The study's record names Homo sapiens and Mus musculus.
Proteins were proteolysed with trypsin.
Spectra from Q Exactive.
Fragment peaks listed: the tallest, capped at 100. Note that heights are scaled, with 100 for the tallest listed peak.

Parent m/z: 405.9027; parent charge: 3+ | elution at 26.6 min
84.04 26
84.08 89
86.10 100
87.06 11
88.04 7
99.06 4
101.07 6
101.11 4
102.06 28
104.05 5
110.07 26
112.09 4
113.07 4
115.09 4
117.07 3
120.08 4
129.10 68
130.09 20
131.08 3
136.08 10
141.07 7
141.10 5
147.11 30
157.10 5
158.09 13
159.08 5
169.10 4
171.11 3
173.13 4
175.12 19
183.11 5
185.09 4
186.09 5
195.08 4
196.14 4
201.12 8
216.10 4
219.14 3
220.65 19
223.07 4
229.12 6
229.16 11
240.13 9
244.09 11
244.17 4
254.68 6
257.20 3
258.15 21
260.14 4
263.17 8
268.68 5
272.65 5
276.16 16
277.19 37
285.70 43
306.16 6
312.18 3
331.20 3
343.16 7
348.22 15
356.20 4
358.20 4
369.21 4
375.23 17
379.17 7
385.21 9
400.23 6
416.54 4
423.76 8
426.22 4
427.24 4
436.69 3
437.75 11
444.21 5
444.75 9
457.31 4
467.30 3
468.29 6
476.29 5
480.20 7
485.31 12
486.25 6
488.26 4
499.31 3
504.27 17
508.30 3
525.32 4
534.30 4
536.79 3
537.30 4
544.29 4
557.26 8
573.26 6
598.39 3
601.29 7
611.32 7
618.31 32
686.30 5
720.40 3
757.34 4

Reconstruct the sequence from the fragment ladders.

The 3+ precursor at m/z 405.9027 corresponds to a neutral mass of 1214.686 Da.

y series read C-terminus first; origin at water plus a proton (19.018):
y1 147.11: +128.09 = K
y2 276.16: +129.05 = E
y3 375.23: +99.07 = V
y4 504.27: +129.04 = E
y5 618.31: +114.04 = N
Subtracting the last y ion from MH+: 597.38 = a gap (residues unknown)

Stepping through the b ions from the N-terminus, beginning from a proton (1.007):
b2 257.20: +256.19 = tentatively K + K
b4 485.31: +228.11 = perhaps D + L/I, or E + V, or M + P (order unknown)

Given the precursor mass, the b ion at 485.31 and the y ion at 618.31 break bonds that are 113.08 apart: L/I

Together the steps give <256.19><228.11>LNEVEK, with each open stretch written as its mass. Read L as L or I.

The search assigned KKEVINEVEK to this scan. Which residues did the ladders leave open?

256.19: KK, 256.190 by calculation
228.11: EV, 228.111 by calculation
The peptide's calculated mass is 1214.687 Da.

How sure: very strong
Labelled peaks: imm. L/I = 86.10, imm. K-NH3 = 84.08, b2++ = 129.10, y5+ = 618.31, y1+ = 147.11, imm. E = 102.06, imm. E-H2O = 84.04, y2-H2O+ = 258.15, y1-NH3+ = 130.09, y3+ = 375.23, y4+ = 504.27, y2+ = 276.16, b4+ = 485.31, imm. N = 87.06, internal NEV = 343.16, y5-NH3+ = 601.29, prec-NH3+++ = 400.23, y4-H2O+ = 486.25, b4-NH3+ = 468.29, b3-NH3+ = 369.21, a1+ = 101.11, a4+ = 457.31, y3-NH3+ = 358.20, b4-H2O+ = 467.30, b2+ = 257.20